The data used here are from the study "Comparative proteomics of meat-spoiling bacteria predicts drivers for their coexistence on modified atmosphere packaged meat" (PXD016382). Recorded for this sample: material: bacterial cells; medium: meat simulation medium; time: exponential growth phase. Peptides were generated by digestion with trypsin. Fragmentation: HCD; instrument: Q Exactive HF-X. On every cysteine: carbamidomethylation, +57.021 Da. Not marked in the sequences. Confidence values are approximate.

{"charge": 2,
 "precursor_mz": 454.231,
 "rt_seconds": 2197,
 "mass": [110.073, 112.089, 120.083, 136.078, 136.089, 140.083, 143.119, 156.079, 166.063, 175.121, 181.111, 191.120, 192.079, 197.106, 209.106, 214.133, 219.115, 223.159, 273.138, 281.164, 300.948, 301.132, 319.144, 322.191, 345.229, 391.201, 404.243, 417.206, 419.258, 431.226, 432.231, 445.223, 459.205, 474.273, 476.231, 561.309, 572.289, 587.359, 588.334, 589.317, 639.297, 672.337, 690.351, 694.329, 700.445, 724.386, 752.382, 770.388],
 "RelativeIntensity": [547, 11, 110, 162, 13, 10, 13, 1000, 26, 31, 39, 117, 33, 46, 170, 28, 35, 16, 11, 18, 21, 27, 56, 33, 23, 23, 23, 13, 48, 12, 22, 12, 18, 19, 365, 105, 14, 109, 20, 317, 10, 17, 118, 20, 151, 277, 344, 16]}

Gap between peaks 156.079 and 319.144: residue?
Measured gap 163.065 versus residue mass 163.063: a match to tyrosine (Y).

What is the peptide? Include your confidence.
GRFDLYH - very strong, 98%

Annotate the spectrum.
110.07 = imm. H; 112.09 = imm. R-NH3; 120.08 = imm. F; 136.08 = imm. Y; 156.08 = y1; 197.11 = b2-NH3; 214.13 = b2; 301.13 = y2-H2O; 319.14 = y2; 417.21 = y6-NH3++; 432.23 = y3; 445.22 = precursor-H2O++; 459.21 = b4-NH3; 476.23 = b4; 572.29 = b5-NH3; 589.32 = b5; 694.33 = y5; 724.39 = a6; 752.38 = b6

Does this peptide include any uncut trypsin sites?
Yes: after R2 (1 in all).